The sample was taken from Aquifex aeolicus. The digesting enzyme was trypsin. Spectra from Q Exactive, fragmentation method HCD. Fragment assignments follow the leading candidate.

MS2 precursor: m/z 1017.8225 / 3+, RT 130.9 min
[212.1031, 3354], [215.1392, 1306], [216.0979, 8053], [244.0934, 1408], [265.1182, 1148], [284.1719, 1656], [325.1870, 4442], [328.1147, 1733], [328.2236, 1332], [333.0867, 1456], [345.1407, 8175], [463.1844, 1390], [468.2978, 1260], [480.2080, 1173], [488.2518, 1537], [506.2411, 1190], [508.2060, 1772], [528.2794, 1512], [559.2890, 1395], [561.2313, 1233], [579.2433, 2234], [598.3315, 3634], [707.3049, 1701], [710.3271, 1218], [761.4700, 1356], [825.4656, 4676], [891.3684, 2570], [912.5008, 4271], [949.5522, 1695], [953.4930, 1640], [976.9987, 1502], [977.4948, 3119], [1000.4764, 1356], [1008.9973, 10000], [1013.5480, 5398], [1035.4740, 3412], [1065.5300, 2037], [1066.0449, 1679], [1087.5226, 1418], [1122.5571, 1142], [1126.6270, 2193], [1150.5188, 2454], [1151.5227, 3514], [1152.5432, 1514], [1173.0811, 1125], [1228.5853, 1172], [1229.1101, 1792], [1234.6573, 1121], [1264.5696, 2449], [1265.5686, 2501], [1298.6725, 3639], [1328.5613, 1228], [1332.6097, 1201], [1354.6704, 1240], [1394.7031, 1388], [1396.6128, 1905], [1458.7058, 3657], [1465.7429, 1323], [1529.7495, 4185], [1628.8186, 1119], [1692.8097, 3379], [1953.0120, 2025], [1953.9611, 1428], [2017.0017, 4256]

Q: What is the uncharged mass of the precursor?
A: Applying (m/z − 1.00728) × 3 yields 3050.446 Da.

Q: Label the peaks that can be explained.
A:
284.1719	y2 +HK
468.2978	y4 +LA
825.4656	y7 +PLM[+15.9949]
912.5008	y8 +S
1013.5480	y9 +T
1126.6270	y10 +I
1298.6725	y12 +GD
1458.7058	y13 +C[+57.0215]
1529.7495	y14 +A
1692.8097	y15 +Y
2017.0017	y18 +PNI
1008.9973	y18(2+)
1065.5300	y19(2+) +I
1122.5571	y20(2+) +N
1173.0811	y21(2+) +T
216.0979	b2 +TN
345.1407	b3 +E
508.2060	b4 +Y
579.2433	b5 +A
707.3049	b6 +Q
1035.4740	b9 +TNI
761.4700	y7-CH4SO
949.5522	y9-CH4SO
1394.7031	y13-CH4SO
1465.7429	y14-CH4SO
1628.8186	y15-CH4SO
976.9987	y18-CH4SO(2+)
1000.4764	y18-NH3(2+)
1228.5853	y22-NH3(2+)
328.1147	b3-NH3
561.2313	b5-H2O
480.2080	a4
212.1031	PN internal
215.1392	IT internal
244.0934	NE internal
325.1870	NIP internal
333.0867	C[+57.0215]GD internal
488.2518	PNIY internal
559.2890	PNIYA internal
977.4948	y18-CH4SO(2+) 13C

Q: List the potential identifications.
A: {"TNEYAQTNIPNIYAC[+57.0215]GDITSPLM[+15.9949]LAHK": 0.99}

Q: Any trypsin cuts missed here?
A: No site was missed.